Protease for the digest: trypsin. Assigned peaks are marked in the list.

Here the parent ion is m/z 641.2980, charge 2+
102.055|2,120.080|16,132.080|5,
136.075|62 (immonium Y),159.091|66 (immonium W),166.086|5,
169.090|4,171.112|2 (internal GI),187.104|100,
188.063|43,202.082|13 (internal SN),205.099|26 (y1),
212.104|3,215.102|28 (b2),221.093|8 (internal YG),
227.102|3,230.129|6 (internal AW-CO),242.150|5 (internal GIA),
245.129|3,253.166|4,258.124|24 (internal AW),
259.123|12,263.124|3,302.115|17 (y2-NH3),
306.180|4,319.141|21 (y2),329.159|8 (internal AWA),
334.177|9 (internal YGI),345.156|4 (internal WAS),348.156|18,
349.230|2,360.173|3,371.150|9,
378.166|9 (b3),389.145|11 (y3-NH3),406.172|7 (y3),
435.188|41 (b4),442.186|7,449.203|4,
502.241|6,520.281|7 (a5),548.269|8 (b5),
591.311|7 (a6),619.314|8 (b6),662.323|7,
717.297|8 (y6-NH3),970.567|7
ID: DVYGIAWASNW
How sure: very high, 99%
Modifications: none
Chemical formula: C61H80N14O17
Calculated mass: 1280.5826 Da
Matched intensity: 60%
Order taken from the database: D1-V2, W7-A8